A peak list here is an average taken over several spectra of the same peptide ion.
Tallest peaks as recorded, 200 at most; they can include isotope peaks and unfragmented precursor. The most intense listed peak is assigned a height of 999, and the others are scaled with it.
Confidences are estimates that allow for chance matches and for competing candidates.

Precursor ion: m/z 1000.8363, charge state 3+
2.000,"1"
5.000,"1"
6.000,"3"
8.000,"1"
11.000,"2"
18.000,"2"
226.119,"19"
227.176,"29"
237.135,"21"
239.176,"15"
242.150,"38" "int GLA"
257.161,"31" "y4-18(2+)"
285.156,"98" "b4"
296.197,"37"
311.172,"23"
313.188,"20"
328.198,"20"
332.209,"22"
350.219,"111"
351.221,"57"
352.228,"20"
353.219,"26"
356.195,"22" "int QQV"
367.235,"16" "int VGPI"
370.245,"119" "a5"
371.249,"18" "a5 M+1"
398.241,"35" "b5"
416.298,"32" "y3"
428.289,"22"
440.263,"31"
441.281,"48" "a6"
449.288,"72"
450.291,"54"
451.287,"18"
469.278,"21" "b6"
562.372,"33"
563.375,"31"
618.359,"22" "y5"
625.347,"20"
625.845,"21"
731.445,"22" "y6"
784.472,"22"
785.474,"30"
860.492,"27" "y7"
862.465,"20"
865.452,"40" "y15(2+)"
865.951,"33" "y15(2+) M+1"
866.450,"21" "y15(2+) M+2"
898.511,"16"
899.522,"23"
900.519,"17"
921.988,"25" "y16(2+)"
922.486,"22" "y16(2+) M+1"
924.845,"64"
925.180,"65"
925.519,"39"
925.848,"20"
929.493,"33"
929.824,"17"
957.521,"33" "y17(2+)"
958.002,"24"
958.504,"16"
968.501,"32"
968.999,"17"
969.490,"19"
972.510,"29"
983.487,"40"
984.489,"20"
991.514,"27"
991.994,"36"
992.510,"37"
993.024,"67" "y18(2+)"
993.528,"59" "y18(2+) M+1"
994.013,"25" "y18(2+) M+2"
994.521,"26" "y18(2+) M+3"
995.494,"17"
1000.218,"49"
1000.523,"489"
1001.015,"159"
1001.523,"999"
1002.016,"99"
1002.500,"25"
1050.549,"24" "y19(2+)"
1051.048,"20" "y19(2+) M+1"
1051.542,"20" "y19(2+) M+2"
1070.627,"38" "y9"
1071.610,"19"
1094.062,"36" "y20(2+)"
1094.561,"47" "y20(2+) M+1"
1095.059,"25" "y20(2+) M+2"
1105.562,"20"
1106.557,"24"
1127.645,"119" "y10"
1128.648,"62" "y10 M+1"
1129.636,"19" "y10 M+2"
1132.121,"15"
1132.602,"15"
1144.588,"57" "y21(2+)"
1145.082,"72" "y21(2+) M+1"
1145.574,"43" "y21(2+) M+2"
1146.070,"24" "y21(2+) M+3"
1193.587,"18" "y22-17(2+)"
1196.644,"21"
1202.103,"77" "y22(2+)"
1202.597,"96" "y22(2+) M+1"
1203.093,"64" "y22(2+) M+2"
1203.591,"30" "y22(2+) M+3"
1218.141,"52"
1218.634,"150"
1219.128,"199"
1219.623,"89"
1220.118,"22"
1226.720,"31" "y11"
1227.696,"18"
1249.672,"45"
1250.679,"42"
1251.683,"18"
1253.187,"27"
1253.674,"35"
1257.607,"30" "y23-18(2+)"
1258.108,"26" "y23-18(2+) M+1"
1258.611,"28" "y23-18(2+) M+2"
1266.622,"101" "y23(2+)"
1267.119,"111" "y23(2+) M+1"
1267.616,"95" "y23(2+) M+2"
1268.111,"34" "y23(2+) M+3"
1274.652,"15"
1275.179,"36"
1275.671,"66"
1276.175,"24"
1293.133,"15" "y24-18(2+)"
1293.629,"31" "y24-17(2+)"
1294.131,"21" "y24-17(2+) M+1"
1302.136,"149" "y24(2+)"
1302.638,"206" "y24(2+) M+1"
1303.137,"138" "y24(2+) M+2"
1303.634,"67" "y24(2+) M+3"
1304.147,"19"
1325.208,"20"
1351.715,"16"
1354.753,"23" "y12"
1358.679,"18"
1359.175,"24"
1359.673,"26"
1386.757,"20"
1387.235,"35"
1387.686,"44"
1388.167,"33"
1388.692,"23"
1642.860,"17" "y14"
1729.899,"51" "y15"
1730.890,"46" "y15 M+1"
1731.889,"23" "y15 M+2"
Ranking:
1. GGLGLAEDTSDAAISC(cam)QQVGPIELSDRIK (prob. 0.99)
Elemental formula: C125H210N36O47S | Calculated mass: 2999.4870 Da | Matched intensity: 40% | Cleavages seen: 20 of 28 | From protein: Protein CreA (creA, P0AE91) | Protein positions: 67-95 | Protein's organism: Escherichia coli | Order not fixed by the main ion series: G1-G4, C16-Q17, P21-I22, S25-D26, R27-K29

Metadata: The analysed material came from Escherichia coli. Precursors were fragmented using HCD.